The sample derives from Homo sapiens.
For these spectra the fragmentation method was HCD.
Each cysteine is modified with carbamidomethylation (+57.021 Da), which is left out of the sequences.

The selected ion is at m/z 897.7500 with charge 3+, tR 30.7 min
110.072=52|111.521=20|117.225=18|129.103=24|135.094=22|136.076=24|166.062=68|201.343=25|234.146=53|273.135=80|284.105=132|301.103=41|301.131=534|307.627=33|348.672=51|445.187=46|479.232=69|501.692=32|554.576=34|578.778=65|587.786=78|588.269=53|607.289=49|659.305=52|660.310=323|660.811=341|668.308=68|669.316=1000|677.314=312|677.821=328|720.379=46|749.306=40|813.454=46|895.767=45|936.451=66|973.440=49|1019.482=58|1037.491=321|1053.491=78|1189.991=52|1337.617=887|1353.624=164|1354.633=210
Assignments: 110.072: Imm-H, 129.103: y1-H2O+, 136.076: Imm-Y, 234.146: y2+, 273.135: YH-CO internal, 301.131: YH internal, 445.187: b7-NH3++, 479.232: y4+, 578.778: y10-H2O++, 587.786: y10++, 607.289: y5+, 660.310: y11-H2O++, 660.811: y11-NH3++, 669.316: y11++, 720.379: y6+, 936.451: y8+, 1019.482: y9-H2O+, 1037.491: y9+, 1337.617: y11+
First choice: [Acetyl]-QRDFSETYERYHTESLQNMSK [strong]
Molecular formula: C114H171N33O41S
Calculated mass: 2690.2031 Da
Share of listed intensity explained: 68%
Cleavages seen: 8 of 20
Taxon: Homo sapiens
Order taken from the database: Q1-R10, E14-S15, N18-M19, S20-K21